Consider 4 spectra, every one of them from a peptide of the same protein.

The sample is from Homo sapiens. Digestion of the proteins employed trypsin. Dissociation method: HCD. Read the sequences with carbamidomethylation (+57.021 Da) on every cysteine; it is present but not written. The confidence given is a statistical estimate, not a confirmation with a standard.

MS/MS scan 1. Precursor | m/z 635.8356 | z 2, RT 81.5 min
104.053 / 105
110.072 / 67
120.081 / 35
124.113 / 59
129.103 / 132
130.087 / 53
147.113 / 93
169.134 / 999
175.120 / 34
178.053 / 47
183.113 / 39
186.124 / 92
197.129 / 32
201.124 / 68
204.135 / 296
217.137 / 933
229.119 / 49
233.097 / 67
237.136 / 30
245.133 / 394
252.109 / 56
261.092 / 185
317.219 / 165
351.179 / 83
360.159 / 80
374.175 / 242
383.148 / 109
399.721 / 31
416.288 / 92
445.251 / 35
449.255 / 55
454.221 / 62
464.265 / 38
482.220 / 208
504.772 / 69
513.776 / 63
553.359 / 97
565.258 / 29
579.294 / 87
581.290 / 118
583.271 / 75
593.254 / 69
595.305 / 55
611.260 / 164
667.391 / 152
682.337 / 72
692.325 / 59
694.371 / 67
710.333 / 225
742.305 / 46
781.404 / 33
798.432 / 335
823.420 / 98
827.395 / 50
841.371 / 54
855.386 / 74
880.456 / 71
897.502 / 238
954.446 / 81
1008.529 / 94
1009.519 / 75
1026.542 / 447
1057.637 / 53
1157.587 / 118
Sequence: LMEVMNHVLGK - 0.99
Interpreted peaks:
104.053 / 105 <M immonium>
110.072 / 67 <H immonium>
120.081 / 35 <?>
124.113 / 59 <?>
129.103 / 132 <y1-H2O>
130.087 / 53 <y1-NH3>
147.113 / 93 <y1>
169.134 / 999 <?>
175.120 / 34 <?>
178.053 / 47 <?>
183.113 / 39 <?>
186.124 / 92 <y2-H2O>
197.129 / 32 <?>
201.124 / 68 <EV-CO internal>
204.135 / 296 <y2>
217.137 / 933 <a2>
229.119 / 49 <EV internal>
233.097 / 67 <ME-CO internal>
237.136 / 30 <HV internal>
245.133 / 394 <b2>
252.109 / 56 <NH internal>
261.092 / 185 <ME internal>
317.219 / 165 <y3>
351.179 / 83 <NHV internal>
360.159 / 80 <MEV internal>
374.175 / 242 <b3>
383.148 / 109 <MNH internal>
399.721 / 31 <y7²⁺>
416.288 / 92 <y4>
445.251 / 35 <?>
449.255 / 55 <y8²⁺>
454.221 / 62 <?>
464.265 / 38 <NHVL internal>
482.220 / 208 <VMNH internal>
504.772 / 69 <y9-H2O²⁺>
513.776 / 63 <y9²⁺>
553.359 / 97 <?>
565.258 / 29 <?>
579.294 / 87 <y10²⁺>
581.290 / 118 <?>
583.271 / 75 <?>
593.254 / 69 <?>
595.305 / 55 <?>
611.260 / 164 <?>
667.391 / 152 <y6>
682.337 / 72 <?>
692.325 / 59 <?>
694.371 / 67 <?>
710.333 / 225 <?>
742.305 / 46 <?>
781.404 / 33 <y7-NH3>
798.432 / 335 <y7>
823.420 / 98 <?>
827.395 / 50 <a7>
841.371 / 54 <?>
855.386 / 74 <b7>
880.456 / 71 <?>
897.502 / 238 <y8>
954.446 / 81 <?>
1008.529 / 94 <y9-H2O>
1009.519 / 75 <y9-NH3>
1026.542 / 447 <y9>
1057.637 / 53 <?>
1157.587 / 118 <y10>

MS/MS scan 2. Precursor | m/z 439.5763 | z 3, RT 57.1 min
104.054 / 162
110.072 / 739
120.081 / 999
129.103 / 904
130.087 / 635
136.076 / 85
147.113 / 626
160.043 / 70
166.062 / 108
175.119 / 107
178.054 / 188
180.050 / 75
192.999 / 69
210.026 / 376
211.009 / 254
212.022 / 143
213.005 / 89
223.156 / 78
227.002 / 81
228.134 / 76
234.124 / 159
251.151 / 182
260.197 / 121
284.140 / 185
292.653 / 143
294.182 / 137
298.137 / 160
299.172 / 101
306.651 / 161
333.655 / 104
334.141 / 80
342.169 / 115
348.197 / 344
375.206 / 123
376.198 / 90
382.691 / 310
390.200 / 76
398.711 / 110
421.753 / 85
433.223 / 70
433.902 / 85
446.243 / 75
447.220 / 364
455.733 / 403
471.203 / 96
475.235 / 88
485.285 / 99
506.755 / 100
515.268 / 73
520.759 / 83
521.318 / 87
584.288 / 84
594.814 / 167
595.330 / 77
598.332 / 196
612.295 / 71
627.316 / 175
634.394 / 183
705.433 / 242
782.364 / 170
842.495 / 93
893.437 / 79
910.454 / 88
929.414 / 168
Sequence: KGAMSHALNFIK - 0.99
Interpreted peaks:
104.054 / 162 <M immonium>
110.072 / 739 <H immonium>
120.081 / 999 <F immonium>
129.103 / 904 <y1-H2O>
130.087 / 635 <y1-NH3>
136.076 / 85 <?>
147.113 / 626 <y1>
160.043 / 70 <?>
166.062 / 108 <?>
175.119 / 107 <?>
178.054 / 188 <?>
180.050 / 75 <?>
192.999 / 69 <?>
210.026 / 376 <?>
211.009 / 254 <?>
212.022 / 143 <?>
213.005 / 89 <?>
223.156 / 78 <?>
227.002 / 81 <?>
228.134 / 76 <LN internal>
234.124 / 159 <?>
251.151 / 182 <?>
260.197 / 121 <y2>
284.140 / 185 <?>
292.653 / 143 <?>
294.182 / 137 <?>
298.137 / 160 <b6-NH3²⁺>
299.172 / 101 <ALN internal>
306.651 / 161 <b6²⁺>
333.655 / 104 <b7-NH3²⁺>
334.141 / 80 <?>
342.169 / 115 <b7²⁺>
348.197 / 344 <?>
375.206 / 123 <LNF internal>
376.198 / 90 <?>
382.691 / 310 <?>
390.200 / 76 <b8-NH3²⁺>
398.711 / 110 <b8²⁺>
421.753 / 85 <y7²⁺>
433.223 / 70 <?>
433.902 / 85 <precursor-NH3³⁺>
446.243 / 75 <ALNF internal>
447.220 / 364 <b9-NH3²⁺>
455.733 / 403 <b9²⁺>
471.203 / 96 <?>
475.235 / 88 <b5>
485.285 / 99 <?>
506.755 / 100 <?>
515.268 / 73 <?>
520.759 / 83 <b10-NH3²⁺>
521.318 / 87 <?>
584.288 / 84 <?>
594.814 / 167 <y11²⁺>
595.330 / 77 <?>
598.332 / 196 <?>
612.295 / 71 <b6>
627.316 / 175 <?>
634.394 / 183 <y5>
705.433 / 242 <y6>
782.364 / 170 <?>
842.495 / 93 <y7>
893.437 / 79 <b9-NH3>
910.454 / 88 <b9>
929.414 / 168 <?>

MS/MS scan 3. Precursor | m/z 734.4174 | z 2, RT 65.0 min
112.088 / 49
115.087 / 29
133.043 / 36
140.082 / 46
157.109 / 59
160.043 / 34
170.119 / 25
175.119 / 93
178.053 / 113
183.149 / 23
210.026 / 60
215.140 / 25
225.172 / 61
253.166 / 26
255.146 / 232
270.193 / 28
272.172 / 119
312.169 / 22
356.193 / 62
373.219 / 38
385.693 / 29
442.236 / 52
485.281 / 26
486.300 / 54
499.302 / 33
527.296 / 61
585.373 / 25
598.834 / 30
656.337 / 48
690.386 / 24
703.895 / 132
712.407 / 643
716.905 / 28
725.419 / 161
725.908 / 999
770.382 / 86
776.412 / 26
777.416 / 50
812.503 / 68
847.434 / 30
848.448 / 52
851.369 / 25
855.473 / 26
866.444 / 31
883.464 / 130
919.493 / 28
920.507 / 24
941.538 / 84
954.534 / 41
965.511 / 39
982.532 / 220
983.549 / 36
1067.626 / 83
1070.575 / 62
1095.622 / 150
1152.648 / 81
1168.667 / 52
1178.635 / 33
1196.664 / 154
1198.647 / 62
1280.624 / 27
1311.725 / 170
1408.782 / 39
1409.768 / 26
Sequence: RLQEENLVITPR - 0.99
Interpreted peaks:
112.088 / 49 <R-NH3 immonium>
115.087 / 29 <?>
133.043 / 36 <?>
140.082 / 46 <?>
157.109 / 59 <y1-H2O>
160.043 / 34 <?>
170.119 / 25 <?>
175.119 / 93 <y1>
178.053 / 113 <?>
183.149 / 23 <?>
210.026 / 60 <?>
215.140 / 25 <IT internal>
225.172 / 61 <?>
253.166 / 26 <b2-NH3>
255.146 / 232 <y2-NH3>
270.193 / 28 <b2>
272.172 / 119 <y2>
312.169 / 22 <?>
356.193 / 62 <y3-NH3>
373.219 / 38 <y3>
385.693 / 29 <b6²⁺>
442.236 / 52 <b7²⁺>
485.281 / 26 <?>
486.300 / 54 <y4>
499.302 / 33 <a4>
527.296 / 61 <b4>
585.373 / 25 <y5>
598.834 / 30 <b10²⁺>
656.337 / 48 <b5>
690.386 / 24 <?>
703.895 / 132 <?>
712.407 / 643 <?>
716.905 / 28 <?>
725.419 / 161 <precursor-H2O²⁺>
725.908 / 999 <precursor-NH3²⁺>
770.382 / 86 <b6>
776.412 / 26 <?>
777.416 / 50 <?>
812.503 / 68 <y7>
847.434 / 30 <?>
848.448 / 52 <?>
851.369 / 25 <?>
855.473 / 26 <a7>
866.444 / 31 <b7-NH3>
883.464 / 130 <b7>
919.493 / 28 <?>
920.507 / 24 <?>
941.538 / 84 <y8>
954.534 / 41 <a8>
965.511 / 39 <b8-NH3>
982.532 / 220 <b8>
983.549 / 36 <?>
1067.626 / 83 <a9>
1070.575 / 62 <y9>
1095.622 / 150 <b9>
1152.648 / 81 <?>
1168.667 / 52 <a10>
1178.635 / 33 <?>
1196.664 / 154 <b10>
1198.647 / 62 <y10>
1280.624 / 27 <?>
1311.725 / 170 <y11>
1408.782 / 39 <?>
1409.768 / 26 <?>

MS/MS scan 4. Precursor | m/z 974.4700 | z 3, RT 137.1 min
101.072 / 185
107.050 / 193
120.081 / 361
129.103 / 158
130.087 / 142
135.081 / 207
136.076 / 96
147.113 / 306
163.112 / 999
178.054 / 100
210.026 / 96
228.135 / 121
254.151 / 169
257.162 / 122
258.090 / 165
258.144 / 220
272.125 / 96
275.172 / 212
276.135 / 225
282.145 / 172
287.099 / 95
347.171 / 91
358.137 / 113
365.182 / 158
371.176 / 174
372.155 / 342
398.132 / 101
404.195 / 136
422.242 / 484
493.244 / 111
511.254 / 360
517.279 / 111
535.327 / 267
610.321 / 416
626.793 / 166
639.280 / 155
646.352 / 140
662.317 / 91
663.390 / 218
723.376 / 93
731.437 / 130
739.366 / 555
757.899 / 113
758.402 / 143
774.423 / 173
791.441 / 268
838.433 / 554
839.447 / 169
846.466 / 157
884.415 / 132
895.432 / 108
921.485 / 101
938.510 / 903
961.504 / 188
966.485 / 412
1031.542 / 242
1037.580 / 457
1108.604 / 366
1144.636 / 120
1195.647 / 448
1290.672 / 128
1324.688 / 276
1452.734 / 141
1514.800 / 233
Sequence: [Gln->pyro-Glu]-QYPPSTQVEVQNDGAESAVFQQLFQK - 0.99
Interpreted peaks:
101.072 / 185 <Q immonium>
107.050 / 193 <?>
120.081 / 361 <F immonium>
129.103 / 158 <y1-H2O>
130.087 / 142 <y1-NH3>
135.081 / 207 <?>
136.076 / 96 <Y immonium>
147.113 / 306 <y1>
163.112 / 999 <?>
178.054 / 100 <?>
210.026 / 96 <?>
228.135 / 121 <QV internal>
254.151 / 169 <?>
257.162 / 122 <y2-H2O>
258.090 / 165 <?>
258.144 / 220 <y2-NH3>
272.125 / 96 <?>
275.172 / 212 <y2>
276.135 / 225 <FQ internal>
282.145 / 172 <PPS internal>
287.099 / 95 <NDG internal>
347.171 / 91 <?>
358.137 / 113 <QND internal>
365.182 / 158 <?>
371.176 / 174 <?>
372.155 / 342 <b3>
398.132 / 101 <?>
404.195 / 136 <FQQ internal>
422.242 / 484 <y3>
493.244 / 111 <?>
511.254 / 360 <PPSTQ internal>
517.279 / 111 <FQQL internal>
535.327 / 267 <y4>
610.321 / 416 <PPSTQV internal>
626.793 / 166 <?>
639.280 / 155 <b6-H2O>
646.352 / 140 <y5-NH3>
662.317 / 91 <?>
663.390 / 218 <y5>
723.376 / 93 <?>
731.437 / 130 <?>
739.366 / 555 <?>
757.899 / 113 <?>
758.402 / 143 <?>
774.423 / 173 <y6-NH3>
791.441 / 268 <y6>
838.433 / 554 <?>
839.447 / 169 <?>
846.466 / 157 <?>
884.415 / 132 <b8>
895.432 / 108 <?>
921.485 / 101 <y7-NH3>
938.510 / 903 <y7>
961.504 / 188 <?>
966.485 / 412 <?>
1031.542 / 242 <?>
1037.580 / 457 <y8>
1108.604 / 366 <y9>
1144.636 / 120 <?>
1195.647 / 448 <y10>
1290.672 / 128 <?>
1324.688 / 276 <y11>
1452.734 / 141 <y13>
1514.800 / 233 <?>

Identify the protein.
Villin-1 (VIL1, P09327).

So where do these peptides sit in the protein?
LMEVMNHVLGK (222-232), KGAMSHALNFIK (309-320), QYPPSTQVEVQNDGAESAVFQQLFQK (323-348), RLQEENLVITPR (609-620).

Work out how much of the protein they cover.
They account for 61 of the protein's 827 residues (7%).